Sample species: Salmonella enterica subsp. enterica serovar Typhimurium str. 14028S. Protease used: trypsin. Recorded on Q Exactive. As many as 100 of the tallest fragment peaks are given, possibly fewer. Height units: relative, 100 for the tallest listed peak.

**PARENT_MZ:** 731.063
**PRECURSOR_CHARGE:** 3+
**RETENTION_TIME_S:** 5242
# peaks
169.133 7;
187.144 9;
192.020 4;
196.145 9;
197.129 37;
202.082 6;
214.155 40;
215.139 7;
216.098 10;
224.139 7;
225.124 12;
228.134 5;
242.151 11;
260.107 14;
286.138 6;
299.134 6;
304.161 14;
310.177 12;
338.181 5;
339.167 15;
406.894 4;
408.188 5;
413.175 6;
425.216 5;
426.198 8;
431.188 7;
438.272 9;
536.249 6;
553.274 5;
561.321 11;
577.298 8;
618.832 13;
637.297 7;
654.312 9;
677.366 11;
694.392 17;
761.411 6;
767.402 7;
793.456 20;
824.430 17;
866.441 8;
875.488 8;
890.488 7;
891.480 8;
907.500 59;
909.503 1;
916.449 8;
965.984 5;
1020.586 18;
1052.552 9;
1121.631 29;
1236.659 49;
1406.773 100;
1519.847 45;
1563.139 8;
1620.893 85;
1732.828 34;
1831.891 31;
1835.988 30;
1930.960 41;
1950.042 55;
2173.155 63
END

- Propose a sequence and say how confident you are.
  {"QINSQTLGLDTLNVQQKYK": "99%"}

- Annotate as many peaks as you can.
  187.14,int TL-CO
197.13,int TL-H2O
202.08,int NS
214.16,a2
215.14,int TL
216.10,int SQ
224.14,b2-H2O
225.12,b2-NH3
228.13,int IN
242.15,b2
286.14,int GLD
310.18,y2
338.18,b3-H2O
339.17,b3-NH3
425.22,b4-H2O
426.20,b4-NH3
431.19,int NSQT
438.27,y3
553.27,b5-H2O
561.32,y9(2+)
618.83,y10(2+)
654.31,b6-H2O
677.37,y5-NH3
694.39,y5
767.40,b7-H2O
793.46,y6
824.43,b8-H2O
907.50,y7
909.50,y16-H2O(2+)
1020.59,y8
1052.55,b10-H2O
1121.63,y9
1236.66,y10
1406.77,y12
1519.85,y13
1620.89,y14
1835.99,y16
1950.04,y17